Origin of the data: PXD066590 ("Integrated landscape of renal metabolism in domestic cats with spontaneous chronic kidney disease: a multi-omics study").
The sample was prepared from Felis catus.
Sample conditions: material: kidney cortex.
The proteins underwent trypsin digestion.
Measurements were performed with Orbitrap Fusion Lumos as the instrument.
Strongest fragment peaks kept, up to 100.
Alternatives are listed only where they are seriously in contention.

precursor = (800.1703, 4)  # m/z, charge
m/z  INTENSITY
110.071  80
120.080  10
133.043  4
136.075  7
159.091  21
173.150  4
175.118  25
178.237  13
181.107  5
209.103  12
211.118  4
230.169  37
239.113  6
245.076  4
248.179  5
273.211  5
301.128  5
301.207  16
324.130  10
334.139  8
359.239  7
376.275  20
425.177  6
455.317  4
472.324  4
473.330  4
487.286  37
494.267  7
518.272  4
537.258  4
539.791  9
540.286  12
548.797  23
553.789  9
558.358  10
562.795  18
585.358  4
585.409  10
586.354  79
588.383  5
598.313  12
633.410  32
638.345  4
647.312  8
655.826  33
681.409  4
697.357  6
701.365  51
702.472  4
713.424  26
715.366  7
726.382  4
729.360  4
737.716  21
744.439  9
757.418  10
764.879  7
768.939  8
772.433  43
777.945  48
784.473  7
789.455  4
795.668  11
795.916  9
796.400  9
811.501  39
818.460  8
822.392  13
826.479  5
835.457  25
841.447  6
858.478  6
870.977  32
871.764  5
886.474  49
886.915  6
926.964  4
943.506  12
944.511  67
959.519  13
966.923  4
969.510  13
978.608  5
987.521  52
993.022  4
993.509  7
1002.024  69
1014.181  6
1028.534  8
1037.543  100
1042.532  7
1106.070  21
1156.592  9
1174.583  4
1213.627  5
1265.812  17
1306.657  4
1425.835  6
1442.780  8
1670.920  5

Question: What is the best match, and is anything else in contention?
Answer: [TMT6plex]-AWVWNTHADFADEC[Carbamidomethyl]PK[TMT6plex]PELLAIR (99%)

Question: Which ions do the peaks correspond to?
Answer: 175.118 y1, 359.239 y3, 472.324 y4, 585.409 y5, 811.501 y7, 1265.812 y9, 633.410 y9++, 1425.835 y10, 713.424 y10++, 777.945 y11++, 835.457 y12++, 870.977 y13++, 944.511 y14++, 1002.024 y15++, 1037.543 y16++, 1106.070 y17++, 737.716 y17+++, 1156.592 y18++, 1213.627 y19++, 1306.657 y20++, 301.207 b1, 487.286 b2, 586.354 b3, 772.433 b4, 886.474 b5, 987.521 b6, 562.795 b7++, 598.313 b8++, 655.826 b9++, 729.360 b10++, 764.879 b11++, 822.392 b12++, 886.915 b13++, 966.923 b14++, 871.764 b18+++, 768.939 y11-H2O++, 993.022 y15-H2O++, 993.509 y15-NH3++, 1028.534 y16-H2O++, 969.510 b6-H2O, 553.789 b7-H2O++, 647.312 b9-NH3++, 273.211 a1, 558.358 a3, 744.439 a4, 858.478 a5, 795.668 parent-H2O++++, 795.916 parent-NH3++++, 181.107 internal HA-CO, 209.103 internal HA, 211.118 internal TH-CO, 239.113 internal TH, 245.076 internal DE, 301.128 internal WN, 324.130 internal HAD, 334.139 internal ADF, 425.177 internal THAD, 455.317 internal PK[TMT6plex], 681.409 internal PK[TMT6plex]PE, 110.071 imm(H), 120.080 imm(F), 133.043 imm(C(cam)), 159.091 imm(W), 230.169 intact tag

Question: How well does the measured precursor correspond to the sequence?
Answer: Compared with the calculated m/z (800.1706), the error amounts to -0.4 ppm.

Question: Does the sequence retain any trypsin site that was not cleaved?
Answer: No site was missed.

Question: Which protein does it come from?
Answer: RanBD1 domain-containing protein (RANBP1, A0ABI7Z8W5), residues 119 to 141.